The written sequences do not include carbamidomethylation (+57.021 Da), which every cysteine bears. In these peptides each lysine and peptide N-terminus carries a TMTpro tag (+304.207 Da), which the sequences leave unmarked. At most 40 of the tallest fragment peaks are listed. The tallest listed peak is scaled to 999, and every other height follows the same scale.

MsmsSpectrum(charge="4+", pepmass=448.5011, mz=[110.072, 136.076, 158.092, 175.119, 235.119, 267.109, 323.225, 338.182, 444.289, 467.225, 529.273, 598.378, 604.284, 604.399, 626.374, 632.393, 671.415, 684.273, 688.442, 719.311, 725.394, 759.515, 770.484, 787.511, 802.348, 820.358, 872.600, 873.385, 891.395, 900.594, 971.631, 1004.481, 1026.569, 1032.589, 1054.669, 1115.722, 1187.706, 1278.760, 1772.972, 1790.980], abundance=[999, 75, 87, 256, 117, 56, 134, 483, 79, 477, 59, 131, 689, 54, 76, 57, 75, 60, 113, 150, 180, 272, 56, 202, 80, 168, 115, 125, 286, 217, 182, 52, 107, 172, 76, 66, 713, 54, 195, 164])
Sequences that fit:
1) RLNVIATDHEYR (confidence 99%)
Chemical formula: C72[13C]7H128N22[15N]2O23
Theoretical neutral mass: 1789.9760 Da
Precursor error: -0.4 ppm
Share of listed intensity explained: 80%
Protein match: Collagen alpha-1(VI) chain (COL6A1, A0A9F2R3C1)
Protein positions: 204-215
Observed mass: 1789.975 Da
Peptide ends: one end was not made by the enzyme
Marked peaks: 110.072 = H immonium | 136.076 = Y immonium | 158.092 = y1-NH3 | 175.119 = y1 | 267.109 = int HE | 338.182 = y2 | 467.225 = y3 | 604.284 = y4 | 671.415 = b3-NH3 | 688.442 = b3 | 719.311 = y5 | 759.515 = a4 | 770.484 = b4-NH3 | 787.511 = b4 | 802.348 = y6-H2O | 820.358 = y6 | 872.600 = a5 | 873.385 = y7-H2O | 891.395 = y7 | 900.594 = b5 | 971.631 = b6 | 1004.481 = y8 | 1054.669 = b7-H2O | 1187.706 = b8 | 1790.980 = precursor

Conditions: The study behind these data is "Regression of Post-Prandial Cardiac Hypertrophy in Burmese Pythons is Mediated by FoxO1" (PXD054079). Origin (species): Python bivittatus. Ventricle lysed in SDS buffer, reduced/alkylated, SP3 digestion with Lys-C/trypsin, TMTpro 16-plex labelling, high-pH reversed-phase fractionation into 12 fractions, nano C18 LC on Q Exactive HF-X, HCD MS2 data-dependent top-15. Sample details: material: heart ventricle tissue; mixed: pooled feeding timepoints (TMT multiplex). Cleaved with trypsin. Measurements were performed with Q Exactive HF-X as the instrument. Peaks come from MaxQuant's processed lists, in which most multiply charged fragments are given as 1+.